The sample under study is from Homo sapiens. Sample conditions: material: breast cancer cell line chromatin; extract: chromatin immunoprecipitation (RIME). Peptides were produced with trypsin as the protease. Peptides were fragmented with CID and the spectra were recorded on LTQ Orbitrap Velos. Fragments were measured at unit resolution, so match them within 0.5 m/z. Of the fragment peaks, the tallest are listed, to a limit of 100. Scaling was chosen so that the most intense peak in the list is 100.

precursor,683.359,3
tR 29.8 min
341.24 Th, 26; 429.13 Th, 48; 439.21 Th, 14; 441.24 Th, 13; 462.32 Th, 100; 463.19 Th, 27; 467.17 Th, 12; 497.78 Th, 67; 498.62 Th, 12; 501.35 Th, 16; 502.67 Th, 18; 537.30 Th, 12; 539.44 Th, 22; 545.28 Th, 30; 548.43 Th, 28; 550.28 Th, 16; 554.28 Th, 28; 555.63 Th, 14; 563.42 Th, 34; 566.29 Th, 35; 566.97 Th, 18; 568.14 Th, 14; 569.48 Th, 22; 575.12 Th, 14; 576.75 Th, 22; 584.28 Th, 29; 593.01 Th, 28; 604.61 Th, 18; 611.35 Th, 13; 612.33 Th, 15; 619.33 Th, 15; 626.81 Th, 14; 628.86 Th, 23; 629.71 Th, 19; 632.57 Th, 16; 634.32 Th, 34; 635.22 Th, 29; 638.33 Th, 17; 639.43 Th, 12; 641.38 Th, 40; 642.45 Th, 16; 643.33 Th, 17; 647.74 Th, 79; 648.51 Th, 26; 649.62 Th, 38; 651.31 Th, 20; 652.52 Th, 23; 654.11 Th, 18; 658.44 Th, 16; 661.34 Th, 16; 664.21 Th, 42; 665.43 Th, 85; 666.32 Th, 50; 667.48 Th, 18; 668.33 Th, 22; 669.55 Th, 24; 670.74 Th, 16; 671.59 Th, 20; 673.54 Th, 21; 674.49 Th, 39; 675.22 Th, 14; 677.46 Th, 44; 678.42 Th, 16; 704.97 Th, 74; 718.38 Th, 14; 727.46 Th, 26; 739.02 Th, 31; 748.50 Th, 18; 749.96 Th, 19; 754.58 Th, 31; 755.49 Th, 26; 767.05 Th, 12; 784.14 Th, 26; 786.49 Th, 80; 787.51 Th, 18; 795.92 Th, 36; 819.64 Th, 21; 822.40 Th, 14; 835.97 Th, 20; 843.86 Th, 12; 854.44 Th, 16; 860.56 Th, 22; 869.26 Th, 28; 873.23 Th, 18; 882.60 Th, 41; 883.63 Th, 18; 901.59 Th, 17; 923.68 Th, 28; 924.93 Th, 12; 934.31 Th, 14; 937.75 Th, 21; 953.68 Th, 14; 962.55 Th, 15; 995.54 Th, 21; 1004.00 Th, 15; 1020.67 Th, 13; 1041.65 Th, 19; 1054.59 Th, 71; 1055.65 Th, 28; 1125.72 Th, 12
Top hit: RVSSDLQHATAQLSLEHR 99%
Modified residues: none
Matched intensity: 34%
Bond coverage: 12 of 17
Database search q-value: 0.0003
Observed mass: 2047.055 Da
Assigned peaks: 462.32 [b8 2+]; 786.49 [b7]; 647.74 [b12 2+]; 1054.59 [y9]; 497.78 [b9 2+]; 677.46 [prec-H2O 3+]; 882.60 [y7]; 641.38 [y5]; 563.42 [y10 2+]; 739.02 [b14-H2O 2+]; 754.58 [y6]; 545.28 [b5]; 554.28 [y4]; 548.43 [b10 2+]; 869.26 [b16 2+]; 1055.65 [y9 M+1]; 937.75 [b17 2+ or y17-H2O 2+]; 787.51 [b7 M+1]; 883.63 [y7 M+1]; 642.45 [y5 M+1]; 658.44 [b6]; 441.24 [y3]; 1125.72 [y10]